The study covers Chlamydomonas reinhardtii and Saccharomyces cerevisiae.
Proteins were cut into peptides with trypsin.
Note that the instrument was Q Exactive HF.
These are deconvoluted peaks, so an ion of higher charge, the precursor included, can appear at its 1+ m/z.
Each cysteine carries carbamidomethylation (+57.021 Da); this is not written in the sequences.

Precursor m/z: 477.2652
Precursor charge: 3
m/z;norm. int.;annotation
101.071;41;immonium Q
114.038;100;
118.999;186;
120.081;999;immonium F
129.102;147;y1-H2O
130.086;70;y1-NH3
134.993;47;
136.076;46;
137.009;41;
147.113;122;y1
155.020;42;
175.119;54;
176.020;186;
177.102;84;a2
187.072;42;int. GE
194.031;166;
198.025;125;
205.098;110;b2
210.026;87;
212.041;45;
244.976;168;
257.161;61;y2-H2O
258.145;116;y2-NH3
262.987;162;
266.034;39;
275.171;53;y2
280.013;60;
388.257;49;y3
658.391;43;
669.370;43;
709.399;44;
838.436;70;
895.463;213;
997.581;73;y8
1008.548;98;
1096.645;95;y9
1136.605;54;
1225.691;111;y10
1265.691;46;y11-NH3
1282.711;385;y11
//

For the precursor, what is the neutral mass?
The m/z less the proton mass (1.00728), all multiplied by 3, is 1428.774 Da.

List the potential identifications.
FGEVIRNPEIQK
Posterior probability: 99%

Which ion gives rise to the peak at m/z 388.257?
The ion at m/z 388.257 is y3, corresponding to the last 3 residues (IQK), charge 1+.

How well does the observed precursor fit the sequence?
The deviation from the calculated m/z of 477.2648 is +0.9 ppm.

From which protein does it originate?
eIF-2-alpha kinase activator GCN1 (GCN1, P33892, Saccharomyces cerevisiae), residues 1515 to 1526.